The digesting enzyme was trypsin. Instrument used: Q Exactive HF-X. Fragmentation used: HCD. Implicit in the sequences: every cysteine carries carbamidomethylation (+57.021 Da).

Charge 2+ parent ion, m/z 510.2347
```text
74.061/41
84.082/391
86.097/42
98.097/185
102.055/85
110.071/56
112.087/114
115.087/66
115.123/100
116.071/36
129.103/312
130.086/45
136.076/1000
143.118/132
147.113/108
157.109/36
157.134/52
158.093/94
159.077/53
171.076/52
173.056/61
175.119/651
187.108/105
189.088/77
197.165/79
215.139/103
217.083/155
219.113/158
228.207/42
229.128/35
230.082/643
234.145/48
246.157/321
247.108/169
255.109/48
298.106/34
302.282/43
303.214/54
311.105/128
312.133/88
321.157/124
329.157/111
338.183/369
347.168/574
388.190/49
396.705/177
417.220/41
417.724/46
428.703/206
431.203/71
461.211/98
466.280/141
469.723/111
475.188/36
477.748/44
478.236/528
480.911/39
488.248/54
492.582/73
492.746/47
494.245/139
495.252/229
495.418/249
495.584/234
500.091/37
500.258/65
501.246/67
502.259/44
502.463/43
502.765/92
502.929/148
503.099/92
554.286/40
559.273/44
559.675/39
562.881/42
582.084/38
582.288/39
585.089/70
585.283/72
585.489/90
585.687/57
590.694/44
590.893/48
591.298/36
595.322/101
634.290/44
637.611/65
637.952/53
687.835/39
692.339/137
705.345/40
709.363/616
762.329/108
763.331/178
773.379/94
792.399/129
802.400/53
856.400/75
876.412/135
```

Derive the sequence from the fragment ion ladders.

The precursor at m/z 510.2347, charge 2+, has a neutral mass of 1018.455 Da.

From the C-terminus, the y series, with water plus one proton (19.018) as its origin:
y1 175.119: +156.101 = R
y2 303.214: +128.095 = K
y3 466.280: +163.066 = Y
y4 595.322: +129.042 = E
y5 709.363: +114.041 = N
y6 856.400: +147.037 = M(+15.99)
Going from the last y ion to the whole peptide (MH+): 163.06 = Y

matched_peptide = YM[+15.9949]NEYKR; calculated_mass = 1018.454 Da.

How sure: 99%
Identified fragments:
84.082 imm. K-NH3
102.055 imm. E
112.087 imm. R-NH3
136.076 imm. Y
157.109 y1-H2O
158.093 y1-NH3
175.119 y1
247.108 b2-CH4SO
303.214 y2
311.105 b2
396.705 y6-CH4SO^2
428.703 y6^2
466.280 y3
478.236 precursor-CH4SO^2
595.322 y4
692.339 y5-NH3
709.363 y5
792.399 y6-CH4SO
856.400 y6